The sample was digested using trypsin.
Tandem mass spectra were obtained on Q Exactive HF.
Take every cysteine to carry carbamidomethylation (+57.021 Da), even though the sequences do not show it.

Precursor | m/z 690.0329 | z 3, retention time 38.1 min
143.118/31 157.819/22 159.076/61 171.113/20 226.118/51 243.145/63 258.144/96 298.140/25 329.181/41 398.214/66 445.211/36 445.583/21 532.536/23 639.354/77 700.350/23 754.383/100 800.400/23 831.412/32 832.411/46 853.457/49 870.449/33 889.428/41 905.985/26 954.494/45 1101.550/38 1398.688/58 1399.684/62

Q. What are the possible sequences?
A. TGVAVNKPAEFTVDAK(+42.01)HGGK
Confidence in the match: 99%

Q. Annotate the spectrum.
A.
398.21	y4
639.35	y6
754.38	y7
853.46	y8
954.49	y9
1101.55	y10
1398.69	y13
870.45	y16 2+
905.99	y17 2+
159.08	b2
258.14	b3
329.18	b4
243.15	y3-H2O
171.11	VA internal
298.14	PAE internal
143.12	Imm-K(ac)
1399.68	y13 iso1